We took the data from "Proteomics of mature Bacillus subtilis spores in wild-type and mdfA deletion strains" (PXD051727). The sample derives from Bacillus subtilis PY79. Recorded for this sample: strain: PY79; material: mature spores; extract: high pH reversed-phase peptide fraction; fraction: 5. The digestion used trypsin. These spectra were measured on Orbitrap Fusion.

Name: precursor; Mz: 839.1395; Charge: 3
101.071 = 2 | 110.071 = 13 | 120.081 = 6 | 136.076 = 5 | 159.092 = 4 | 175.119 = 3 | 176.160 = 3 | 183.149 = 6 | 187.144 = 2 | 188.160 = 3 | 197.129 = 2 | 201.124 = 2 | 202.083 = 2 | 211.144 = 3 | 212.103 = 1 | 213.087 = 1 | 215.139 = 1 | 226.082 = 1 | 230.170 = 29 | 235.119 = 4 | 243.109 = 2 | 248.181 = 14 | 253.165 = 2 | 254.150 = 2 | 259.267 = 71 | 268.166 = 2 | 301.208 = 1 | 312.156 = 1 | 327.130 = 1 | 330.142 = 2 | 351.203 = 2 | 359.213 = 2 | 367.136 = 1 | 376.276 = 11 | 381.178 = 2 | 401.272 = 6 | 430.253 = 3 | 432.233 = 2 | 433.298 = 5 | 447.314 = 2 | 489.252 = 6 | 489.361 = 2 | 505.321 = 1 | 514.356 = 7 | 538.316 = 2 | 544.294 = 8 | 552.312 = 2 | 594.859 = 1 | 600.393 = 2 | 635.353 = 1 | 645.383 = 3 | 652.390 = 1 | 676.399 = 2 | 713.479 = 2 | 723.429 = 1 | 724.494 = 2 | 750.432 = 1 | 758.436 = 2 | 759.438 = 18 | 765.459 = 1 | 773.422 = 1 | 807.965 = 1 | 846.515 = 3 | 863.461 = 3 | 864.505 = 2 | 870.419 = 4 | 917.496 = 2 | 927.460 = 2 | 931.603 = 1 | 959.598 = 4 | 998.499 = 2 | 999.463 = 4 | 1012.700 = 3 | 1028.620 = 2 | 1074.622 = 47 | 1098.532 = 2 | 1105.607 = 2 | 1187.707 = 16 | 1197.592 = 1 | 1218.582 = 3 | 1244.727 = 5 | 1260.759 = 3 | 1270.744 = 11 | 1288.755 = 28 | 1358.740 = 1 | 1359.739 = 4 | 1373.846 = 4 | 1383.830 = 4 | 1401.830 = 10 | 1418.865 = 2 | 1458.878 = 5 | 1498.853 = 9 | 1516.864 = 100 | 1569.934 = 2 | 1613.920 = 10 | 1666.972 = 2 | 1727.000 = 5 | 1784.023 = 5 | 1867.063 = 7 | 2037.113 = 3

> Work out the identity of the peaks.
101.071 [imm. Q], 183.149 [int(PI-CO)], 187.144 [int(IT-CO)], 197.129 [int(IT-H2O)], 201.124 [int(LS)], 202.083 [int(SN)], 211.144 [int(PI)], 213.087 [int(DP)], 215.139 [int(IT)], 230.170 [whole tag], 243.109 [int(NQ)], 268.166 [int(PIG)], 330.142 [int(SNQ)], 489.252 [b3], 846.515 [b4], 931.603 [a5], 959.598 [b5], 1074.622 [b6], 1187.707 [b7], 1260.759 [a8], 1270.744 [b8-H2O], 1288.755 [b8], 1373.846 [a9], 1383.830 [b9-H2O], 1401.830 [b9], 1498.853 [b10-H2O], 1516.864 [b10], 1613.920 [b11], 1727.000 [b12], 1784.023 [b13], 1867.063 [b14-H2O]

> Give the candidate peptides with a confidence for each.
[+229.1629]-SGDK[+229.1629]IDITIDPIGTLSNQIG (confidence 0.99)

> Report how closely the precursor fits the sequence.
The m/z should be 839.1388 in theory, so the error is +0.8 ppm.